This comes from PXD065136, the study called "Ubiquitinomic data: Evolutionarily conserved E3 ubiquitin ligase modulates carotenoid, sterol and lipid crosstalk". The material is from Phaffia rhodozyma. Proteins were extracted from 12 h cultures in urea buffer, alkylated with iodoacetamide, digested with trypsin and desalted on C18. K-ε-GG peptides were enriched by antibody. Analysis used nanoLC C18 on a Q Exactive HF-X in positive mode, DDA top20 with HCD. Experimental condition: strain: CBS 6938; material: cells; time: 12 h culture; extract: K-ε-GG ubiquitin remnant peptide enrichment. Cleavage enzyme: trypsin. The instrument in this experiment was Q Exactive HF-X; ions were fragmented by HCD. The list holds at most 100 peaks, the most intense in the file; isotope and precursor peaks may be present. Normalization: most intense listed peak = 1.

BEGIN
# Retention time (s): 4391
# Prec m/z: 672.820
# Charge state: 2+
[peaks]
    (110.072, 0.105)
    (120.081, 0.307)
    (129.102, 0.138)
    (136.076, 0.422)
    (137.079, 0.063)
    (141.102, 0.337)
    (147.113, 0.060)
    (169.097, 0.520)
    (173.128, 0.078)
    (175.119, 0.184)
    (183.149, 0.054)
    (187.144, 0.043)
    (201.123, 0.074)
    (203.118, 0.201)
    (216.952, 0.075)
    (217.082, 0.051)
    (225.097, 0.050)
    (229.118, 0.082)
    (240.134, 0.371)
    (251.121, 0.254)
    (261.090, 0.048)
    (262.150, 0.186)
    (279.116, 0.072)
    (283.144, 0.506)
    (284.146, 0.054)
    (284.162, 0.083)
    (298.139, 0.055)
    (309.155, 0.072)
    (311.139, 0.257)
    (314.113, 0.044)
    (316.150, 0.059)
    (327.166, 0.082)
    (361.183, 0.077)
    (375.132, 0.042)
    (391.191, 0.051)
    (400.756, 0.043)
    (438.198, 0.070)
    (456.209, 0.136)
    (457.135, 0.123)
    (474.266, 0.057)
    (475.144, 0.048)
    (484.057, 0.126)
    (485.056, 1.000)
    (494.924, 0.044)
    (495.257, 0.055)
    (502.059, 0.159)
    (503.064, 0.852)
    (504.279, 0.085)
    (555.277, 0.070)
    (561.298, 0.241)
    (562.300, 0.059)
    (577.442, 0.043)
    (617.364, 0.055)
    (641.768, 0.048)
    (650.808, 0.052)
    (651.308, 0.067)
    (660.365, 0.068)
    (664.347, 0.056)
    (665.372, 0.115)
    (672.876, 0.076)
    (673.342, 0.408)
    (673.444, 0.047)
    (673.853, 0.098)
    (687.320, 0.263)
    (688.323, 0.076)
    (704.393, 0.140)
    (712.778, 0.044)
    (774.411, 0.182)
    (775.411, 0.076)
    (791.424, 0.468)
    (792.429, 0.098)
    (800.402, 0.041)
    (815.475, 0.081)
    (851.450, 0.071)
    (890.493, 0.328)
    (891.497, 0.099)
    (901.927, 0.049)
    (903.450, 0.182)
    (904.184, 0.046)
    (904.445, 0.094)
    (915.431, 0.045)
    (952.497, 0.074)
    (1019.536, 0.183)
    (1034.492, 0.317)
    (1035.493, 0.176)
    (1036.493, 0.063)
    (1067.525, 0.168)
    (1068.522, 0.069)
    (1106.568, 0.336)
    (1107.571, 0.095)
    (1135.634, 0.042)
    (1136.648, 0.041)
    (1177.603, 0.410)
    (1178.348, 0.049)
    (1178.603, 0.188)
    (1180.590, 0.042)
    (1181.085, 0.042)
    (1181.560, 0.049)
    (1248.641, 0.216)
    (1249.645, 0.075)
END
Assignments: Imm-F (120.08), Imm-Y (136.08), Imm-Y iso1 (137.08), y1 (175.12), a2 (283.14), a2 iso1 (284.15), b2 (311.14), y3 (361.18), internal MEN (375.13), y4 (474.27), y5 (561.30), y5 iso1 (562.30), y6 (660.37), y7 (774.41), y7 iso1 (775.41), y8 (903.45), y9 (1034.49), y9 iso1 (1035.49), y9 iso2 (1036.49), y10 (1181.56)
Best match: YFMENVSIGER
Estimated probability: 99%
Could also be: nothing close
PTMs: none; Molecular formula: C59H89N15O19S; Calculated mass: 1343.6180 Da; Explained intensity: 23%; Cleavages seen: 9 of 10; Source protein: Translocase of outer mitochondrial membrane complex, subunit TOM20 (A0A0F7SGB6); Taxon: Phaffia rhodozyma; Neutral mass: 1343.625 Da; Stretches of unproven order: G9-E10